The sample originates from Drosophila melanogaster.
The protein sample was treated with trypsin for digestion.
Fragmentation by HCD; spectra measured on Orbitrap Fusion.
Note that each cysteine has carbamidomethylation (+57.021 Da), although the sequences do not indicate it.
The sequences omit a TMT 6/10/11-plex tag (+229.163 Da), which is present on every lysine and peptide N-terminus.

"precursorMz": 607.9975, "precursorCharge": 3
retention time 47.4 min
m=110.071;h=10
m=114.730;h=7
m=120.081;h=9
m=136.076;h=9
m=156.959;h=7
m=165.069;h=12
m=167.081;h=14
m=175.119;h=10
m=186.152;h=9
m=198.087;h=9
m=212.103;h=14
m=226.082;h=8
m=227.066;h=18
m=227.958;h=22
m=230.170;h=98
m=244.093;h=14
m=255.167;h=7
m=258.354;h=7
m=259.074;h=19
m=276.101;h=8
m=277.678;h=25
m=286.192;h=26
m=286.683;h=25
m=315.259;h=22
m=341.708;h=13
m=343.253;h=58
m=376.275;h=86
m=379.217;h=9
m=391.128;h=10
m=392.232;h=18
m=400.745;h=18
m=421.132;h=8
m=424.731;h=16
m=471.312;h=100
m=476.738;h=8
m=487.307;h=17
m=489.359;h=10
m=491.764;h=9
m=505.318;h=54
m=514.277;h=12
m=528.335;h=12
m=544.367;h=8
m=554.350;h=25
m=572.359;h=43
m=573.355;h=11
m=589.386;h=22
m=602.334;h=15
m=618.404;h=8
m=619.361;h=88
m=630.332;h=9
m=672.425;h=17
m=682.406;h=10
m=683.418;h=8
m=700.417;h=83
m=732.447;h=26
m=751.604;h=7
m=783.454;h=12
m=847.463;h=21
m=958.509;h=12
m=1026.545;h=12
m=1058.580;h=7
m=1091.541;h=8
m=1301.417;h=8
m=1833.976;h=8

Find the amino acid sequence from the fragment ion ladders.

A precursor at m/z 607.9975 with charge 3+ means a neutral mass of 1820.971 Da.

y fragments, read from the C-terminus, starting with one water and one proton (19.018):
y1 376.275: +357.257 = K(+229.16)
y2 505.318: +129.043 = E
y3 619.361: +114.043 = N
y4 732.447: +113.086 = L/I
Gap between the last y ion and the whole peptide (MH+): 1089.53 = a gap that this step does not resolve

b ions: N-terminus first, starting mass one proton (1.007):
b1 343.253: +342.246 = L/I with the terminal +229.16
b2 471.312: +128.059 = Q
b3 572.359: +101.047 = T
b4 700.417: +128.058 = Q

Given the precursor mass, the b ion at 700.417 and the y ion at 732.447 break bonds that are 390.12 apart: a gap that this step does not resolve

What the steps support is LQTQ(390.12 Da)LNEK; they leave the rest open. Read L as L or I.

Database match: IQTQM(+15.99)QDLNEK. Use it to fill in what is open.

390.12: M(+15.99)QD, 390.121 by calculation
The peptide's calculated mass is 1820.971 Da.

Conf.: 99%
Labelled peaks: 376.275 [y1], 505.318 [y2], 619.361 [y3], 732.447 [y4], 343.253 [b1], 471.312 [b2], 572.359 [b3], 700.417 [b4], 487.307 [y2-H2O], 958.509 [y6-NH3], 554.350 [b3-H2O], 682.406 [b4-H2O], 783.454 [b5-CH4SO], 1026.545 [b7-CH4SO], 315.259 [a1], 544.367 [a3], 672.425 [a4], 244.093 [internal-QD], 276.101 [internal-QM(+15.99)], 391.128 [internal-M(+15.99)QD], 230.170 [cleaved tag]